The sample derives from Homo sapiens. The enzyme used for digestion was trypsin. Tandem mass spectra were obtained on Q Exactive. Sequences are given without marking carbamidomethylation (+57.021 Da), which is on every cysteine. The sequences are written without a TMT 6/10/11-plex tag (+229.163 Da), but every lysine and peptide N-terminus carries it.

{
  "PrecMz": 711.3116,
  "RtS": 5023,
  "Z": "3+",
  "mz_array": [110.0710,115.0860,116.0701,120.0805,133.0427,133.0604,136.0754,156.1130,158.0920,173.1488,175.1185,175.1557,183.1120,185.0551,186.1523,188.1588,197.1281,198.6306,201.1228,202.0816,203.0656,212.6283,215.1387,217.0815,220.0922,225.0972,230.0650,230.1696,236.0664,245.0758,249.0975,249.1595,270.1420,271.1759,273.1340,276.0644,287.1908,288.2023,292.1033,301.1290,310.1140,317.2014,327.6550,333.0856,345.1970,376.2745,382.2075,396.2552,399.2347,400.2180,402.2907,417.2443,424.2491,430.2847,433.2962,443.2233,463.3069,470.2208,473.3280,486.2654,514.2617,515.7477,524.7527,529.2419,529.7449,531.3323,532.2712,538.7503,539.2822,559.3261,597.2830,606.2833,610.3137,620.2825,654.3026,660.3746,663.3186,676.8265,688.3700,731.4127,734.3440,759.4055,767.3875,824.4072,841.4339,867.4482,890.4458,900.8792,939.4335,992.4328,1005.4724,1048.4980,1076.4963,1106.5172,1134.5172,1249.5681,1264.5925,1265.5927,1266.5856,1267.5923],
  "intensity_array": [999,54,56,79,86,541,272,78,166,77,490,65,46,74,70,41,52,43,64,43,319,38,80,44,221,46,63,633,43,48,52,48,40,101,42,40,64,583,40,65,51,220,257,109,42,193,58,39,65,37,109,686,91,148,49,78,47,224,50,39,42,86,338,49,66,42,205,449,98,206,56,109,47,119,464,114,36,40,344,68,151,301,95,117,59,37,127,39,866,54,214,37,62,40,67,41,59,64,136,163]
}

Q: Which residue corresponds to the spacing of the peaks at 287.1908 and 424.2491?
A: A residue mass of 137.0589, that of histidine (H), matches the observed gap of 137.0583.

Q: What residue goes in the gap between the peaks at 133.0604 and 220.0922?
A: The interval measures 87.0318 and matches serine (S), residue mass 87.0320.

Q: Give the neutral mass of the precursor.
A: Mass (neutral) 2130.913 Da, computed as (m/z − 1.00728) × 3.

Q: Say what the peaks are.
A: y1 +N (133.0604); y2 +S (220.0922); b1 +G (287.1908); b2 +H (424.2491); b2++ (212.6283); b3++ +D (270.1420); b4 +D (654.3026); b4++ (327.6550); b5 +L (767.3875); b6 +G (824.4072); b7 +D (939.4335); b7++ (470.2208); b8 +H (1076.4963); b8++ (538.7503); b9++ +Y (620.2825); b10++ +L (676.8265); b11++ +D (734.3440); y2-H2O (202.0816); y2-NH3 (203.0656); b8-H2O++ (529.7449); a2 (396.2552); a8 (1048.4980); int GDH (310.1140); int DCG (333.0856); int DHYL (529.2419); imm. H (110.0710); imm. C(cam) (133.0427); imm. Y (136.0754); intact tag (230.1696)

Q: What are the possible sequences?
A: GHDDLGDHYLDCGDLSN
ID confidence: 99%

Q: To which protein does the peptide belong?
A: COP9 signalosome complex subunit 1 (GPS1, Q13098), residues 164 to 180.

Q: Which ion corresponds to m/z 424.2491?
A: The annotation at m/z 424.2491 is b2, which stands for the first 2 residues (GH), charge 1+.